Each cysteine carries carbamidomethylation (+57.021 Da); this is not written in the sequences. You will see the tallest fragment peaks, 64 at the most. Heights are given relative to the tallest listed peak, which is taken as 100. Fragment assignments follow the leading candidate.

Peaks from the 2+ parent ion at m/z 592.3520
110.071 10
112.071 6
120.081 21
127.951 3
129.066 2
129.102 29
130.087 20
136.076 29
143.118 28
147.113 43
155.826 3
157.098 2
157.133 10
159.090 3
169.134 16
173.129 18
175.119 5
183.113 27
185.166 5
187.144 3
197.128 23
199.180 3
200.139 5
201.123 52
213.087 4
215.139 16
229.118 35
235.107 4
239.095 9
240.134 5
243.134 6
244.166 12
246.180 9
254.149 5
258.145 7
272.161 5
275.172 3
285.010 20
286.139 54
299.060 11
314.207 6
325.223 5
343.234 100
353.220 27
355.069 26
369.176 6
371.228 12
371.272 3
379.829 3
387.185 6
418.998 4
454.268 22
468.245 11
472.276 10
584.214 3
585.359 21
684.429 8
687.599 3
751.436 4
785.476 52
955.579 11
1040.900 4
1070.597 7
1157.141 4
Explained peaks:
147.11,y1
246.18,y2
343.23,y3
472.28,y4
585.36,y5
684.43,y6
785.48,y7
955.58,y9
229.12,b2
286.14,b3
129.10,y1-H2O
130.09,y1-NH3
325.22,y3-H2O
454.27,y4-H2O
201.12,a2
258.15,a3
169.13,internal-PV-CO
187.14,internal-IT-CO
197.13,internal-PV
215.14,internal-IT
243.13,internal-IE
254.15,internal-GIT-H2O
272.16,internal-GIT
314.21,internal-ITV
371.23,internal-GITV
387.19,internal-DGIT
Suggested sequence: LDGITVIEPVK
Estimated probability: 99%
PTMs: none | Molecular formula: C54H94N12O17 | Error: +2.9 ppm | Matched intensity: 62% | Cleavages seen: 9 of 10 | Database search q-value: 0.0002 | From protein: Phosphate acetyltransferase (pta, S6A3H8) | Order not shown by the fragments: L1-D2

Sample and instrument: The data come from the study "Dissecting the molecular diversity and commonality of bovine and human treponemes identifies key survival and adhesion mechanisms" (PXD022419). The sample: organism: Treponema pedis; material: cell pellet. Proteins were subjected to digestion with trypsin. These spectra were measured on Q Exactive.